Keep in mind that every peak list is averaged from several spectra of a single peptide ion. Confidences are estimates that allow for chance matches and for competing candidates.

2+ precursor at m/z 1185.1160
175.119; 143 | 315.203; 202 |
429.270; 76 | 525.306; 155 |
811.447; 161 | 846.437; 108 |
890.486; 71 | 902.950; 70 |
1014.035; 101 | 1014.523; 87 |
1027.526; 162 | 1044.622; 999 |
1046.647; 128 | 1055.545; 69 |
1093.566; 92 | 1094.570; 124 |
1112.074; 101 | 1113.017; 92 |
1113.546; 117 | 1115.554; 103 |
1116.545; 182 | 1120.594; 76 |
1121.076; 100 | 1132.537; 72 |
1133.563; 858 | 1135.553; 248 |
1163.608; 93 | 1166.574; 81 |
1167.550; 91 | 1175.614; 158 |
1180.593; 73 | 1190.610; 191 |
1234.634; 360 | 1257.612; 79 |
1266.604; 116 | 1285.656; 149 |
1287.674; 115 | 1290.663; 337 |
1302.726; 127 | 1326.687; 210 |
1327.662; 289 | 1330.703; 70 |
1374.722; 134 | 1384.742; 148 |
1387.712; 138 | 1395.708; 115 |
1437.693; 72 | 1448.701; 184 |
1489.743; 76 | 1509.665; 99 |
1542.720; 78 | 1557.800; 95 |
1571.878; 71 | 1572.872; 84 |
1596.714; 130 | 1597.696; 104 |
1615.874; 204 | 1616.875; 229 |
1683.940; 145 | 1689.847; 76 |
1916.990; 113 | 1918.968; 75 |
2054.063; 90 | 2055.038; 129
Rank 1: ALRDQLN[+0.9840]PGEYGLFLGTAHPAK
Assignment confidence: uncertain
Other candidates: none in contention
Explained peaks:
y3	315.203
b19	2055.038
y11-NH3	1094.570
b21++	1112.074
y15	1557.800

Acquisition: The biological material was derived from Escherichia coli. Precursors were fragmented using HCD.